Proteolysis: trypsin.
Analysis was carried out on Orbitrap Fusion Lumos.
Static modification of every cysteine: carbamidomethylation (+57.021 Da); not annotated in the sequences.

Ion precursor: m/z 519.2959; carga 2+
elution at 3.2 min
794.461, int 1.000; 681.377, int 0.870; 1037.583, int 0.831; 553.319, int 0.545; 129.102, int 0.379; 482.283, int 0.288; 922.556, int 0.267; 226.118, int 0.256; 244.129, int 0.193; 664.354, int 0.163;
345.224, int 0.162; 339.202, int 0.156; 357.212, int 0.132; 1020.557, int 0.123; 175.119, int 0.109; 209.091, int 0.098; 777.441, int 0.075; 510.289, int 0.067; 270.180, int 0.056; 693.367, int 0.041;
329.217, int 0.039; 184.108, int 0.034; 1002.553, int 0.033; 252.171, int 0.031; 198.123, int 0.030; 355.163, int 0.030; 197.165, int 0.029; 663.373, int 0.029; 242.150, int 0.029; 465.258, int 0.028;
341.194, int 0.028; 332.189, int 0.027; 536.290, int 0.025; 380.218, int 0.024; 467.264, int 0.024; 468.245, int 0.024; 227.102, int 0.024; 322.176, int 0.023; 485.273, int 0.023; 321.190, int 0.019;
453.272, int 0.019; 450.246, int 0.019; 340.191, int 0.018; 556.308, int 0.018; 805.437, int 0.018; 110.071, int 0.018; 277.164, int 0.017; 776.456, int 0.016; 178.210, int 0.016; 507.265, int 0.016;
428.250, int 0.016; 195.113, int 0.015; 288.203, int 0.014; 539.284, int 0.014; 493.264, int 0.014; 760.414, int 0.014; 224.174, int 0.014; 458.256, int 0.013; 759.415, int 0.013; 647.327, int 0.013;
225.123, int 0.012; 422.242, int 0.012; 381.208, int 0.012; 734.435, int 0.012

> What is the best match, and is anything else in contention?
DKLQAHGIR (confident, 99%)

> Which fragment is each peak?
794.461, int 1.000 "y7"; 681.377, int 0.870 "y6"; 1037.583, int 0.831 "prec"; 553.319, int 0.545 "y5"; 129.102, int 0.379 "none"; 482.283, int 0.288 "y4"; 922.556, int 0.267 "y8"; 226.118, int 0.256 "b2-H2O"; 244.129, int 0.193 "b2"; 664.354, int 0.163 "y6-NH3";
345.224, int 0.162 "y3"; 339.202, int 0.156 "b3-H2O"; 357.212, int 0.132 "b3"; 1020.557, int 0.123 "none"; 175.119, int 0.109 "y1"; 209.091, int 0.098 "none"; 777.441, int 0.075 "y7-NH3"; 510.289, int 0.067 "prec-H2O(2+)"; 270.180, int 0.056 "none"; 693.367, int 0.041 "b6";
329.217, int 0.039 "a3"; 184.108, int 0.034 "none"; 1002.553, int 0.033 "none"; 252.171, int 0.031 "none"; 198.123, int 0.030 "none"; 355.163, int 0.030 "none"; 197.165, int 0.029 "none"; 663.373, int 0.029 "none"; 242.150, int 0.029 "int LQ"; 465.258, int 0.028 "y4-NH3";
341.194, int 0.028 "y6(2+)"; 332.189, int 0.027 "none"; 536.290, int 0.025 "y5-NH3"; 380.218, int 0.024 "none"; 467.264, int 0.024 "b4-H2O"; 468.245, int 0.024 "b4-NH3"; 227.102, int 0.024 "b2-NH3"; 322.176, int 0.023 "none"; 485.273, int 0.023 "b4"; 321.190, int 0.019 "none";
453.272, int 0.019 "y8-NH3(2+)"; 450.246, int 0.019 "int LQAH"; 340.191, int 0.018 "none"; 556.308, int 0.018 "b5"; 805.437, int 0.018 "none"; 110.071, int 0.018 "imm(H)"; 277.164, int 0.017 "y5(2+)"; 776.456, int 0.016 "none"; 178.210, int 0.016 "none"; 507.265, int 0.016 "none";
428.250, int 0.016 "none"; 195.113, int 0.015 "none"; 288.203, int 0.014 "y2"; 539.284, int 0.014 "b5-NH3"; 493.264, int 0.014 "none"; 760.414, int 0.014 "none"; 224.174, int 0.014 "none"; 458.256, int 0.013 "none"; 759.415, int 0.013 "none"; 647.327, int 0.013 "none";
225.123, int 0.012 "none"; 422.242, int 0.012 "none"; 381.208, int 0.012 "none"; 734.435, int 0.012 "none"

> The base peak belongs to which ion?
The ion y7 accounts for m/z 794.461: the last 7 residues (LQAHGIR), charge 1+.